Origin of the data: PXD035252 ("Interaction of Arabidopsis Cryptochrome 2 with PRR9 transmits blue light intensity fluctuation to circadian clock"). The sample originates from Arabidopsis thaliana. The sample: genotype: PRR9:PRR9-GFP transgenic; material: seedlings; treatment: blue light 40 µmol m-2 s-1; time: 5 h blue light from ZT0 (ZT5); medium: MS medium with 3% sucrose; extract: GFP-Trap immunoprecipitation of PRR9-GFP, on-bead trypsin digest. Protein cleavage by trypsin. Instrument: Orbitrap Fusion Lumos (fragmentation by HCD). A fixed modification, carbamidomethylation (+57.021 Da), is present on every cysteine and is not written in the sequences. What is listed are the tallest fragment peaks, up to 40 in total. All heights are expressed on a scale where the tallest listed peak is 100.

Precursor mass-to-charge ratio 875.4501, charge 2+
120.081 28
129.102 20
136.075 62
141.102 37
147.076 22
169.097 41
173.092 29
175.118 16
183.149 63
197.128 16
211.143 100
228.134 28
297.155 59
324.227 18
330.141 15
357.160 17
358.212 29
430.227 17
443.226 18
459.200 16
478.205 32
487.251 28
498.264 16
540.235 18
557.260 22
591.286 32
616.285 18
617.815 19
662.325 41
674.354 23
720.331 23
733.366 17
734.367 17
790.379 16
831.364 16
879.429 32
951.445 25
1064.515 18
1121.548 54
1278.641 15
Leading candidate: VDISTIGITSFEGPEGK - probable, 90%
Mass error: +1.4 ppm | Intensity explained: 21% | Cleavages seen: 7 of 16 | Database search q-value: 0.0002 | Residues the ladder does not order: V1-T5, T9-F11, P14-K17
Explained peaks: y11 = 1121.548 | imm. F = 120.081 | y5 = 487.251 | y9 = 951.445 | y1-H2O = 129.102 | y12^2 = 617.815 | y10 = 1064.515 | y6 = 616.285 | y4 = 430.227 | b5-H2O = 498.264